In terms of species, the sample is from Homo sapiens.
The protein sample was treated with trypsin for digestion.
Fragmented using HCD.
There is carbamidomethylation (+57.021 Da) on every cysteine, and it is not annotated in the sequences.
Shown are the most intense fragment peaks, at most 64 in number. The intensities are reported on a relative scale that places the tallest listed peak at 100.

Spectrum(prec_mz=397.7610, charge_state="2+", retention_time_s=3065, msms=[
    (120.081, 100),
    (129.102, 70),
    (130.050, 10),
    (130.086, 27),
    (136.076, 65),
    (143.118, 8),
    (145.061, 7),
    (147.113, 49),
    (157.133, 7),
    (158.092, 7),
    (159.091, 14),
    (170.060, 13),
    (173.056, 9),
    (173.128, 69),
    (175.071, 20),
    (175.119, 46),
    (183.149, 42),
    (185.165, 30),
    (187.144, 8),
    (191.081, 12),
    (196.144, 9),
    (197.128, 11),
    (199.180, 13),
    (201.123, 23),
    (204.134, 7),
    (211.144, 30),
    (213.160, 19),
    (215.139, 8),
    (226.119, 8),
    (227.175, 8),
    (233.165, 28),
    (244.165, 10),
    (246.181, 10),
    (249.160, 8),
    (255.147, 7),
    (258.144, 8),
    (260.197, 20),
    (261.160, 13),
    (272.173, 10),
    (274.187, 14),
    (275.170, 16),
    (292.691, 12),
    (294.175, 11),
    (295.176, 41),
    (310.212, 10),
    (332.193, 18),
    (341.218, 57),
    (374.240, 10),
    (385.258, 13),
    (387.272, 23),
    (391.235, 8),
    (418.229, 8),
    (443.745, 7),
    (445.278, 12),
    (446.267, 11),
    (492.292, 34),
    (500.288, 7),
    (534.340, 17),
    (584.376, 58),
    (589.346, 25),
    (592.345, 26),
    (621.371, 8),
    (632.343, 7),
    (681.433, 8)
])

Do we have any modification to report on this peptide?
None to report.

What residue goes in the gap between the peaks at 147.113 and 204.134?
They sit 57.021 apart, and that matches glycine (G) (residue mass 57.021).

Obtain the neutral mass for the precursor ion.
Applying (m/z − 1.00728) × 2 yields 793.507 Da.

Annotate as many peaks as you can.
[(147.113, "y1 +K"), (204.134, "y2 +G"), (275.170, "y3 +A"), (374.240, "y4 +V"), (244.165, "y5^2 +L"), (584.376, "y6 +P"), (292.691, "y6^2"), (681.433, "y7 +P"), (341.218, "y7^2"), (211.144, "b2 +LP"), (129.102, "y1-18"), (130.086, "y1-17"), (258.144, "y3-17"), (183.149, "a2"), (310.212, "internal PLV")]

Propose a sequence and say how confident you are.
LPPLVAGK - very high

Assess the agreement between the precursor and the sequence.
The mass error is +1.6 ppm, as the calculated m/z is 397.7604.

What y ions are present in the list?
y1, y2, y3, y4, y5, y6 and y7.

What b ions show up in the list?
b2.

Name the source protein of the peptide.
Major centromere autoantigen B (CENPB, P07199), residues 239 to 246.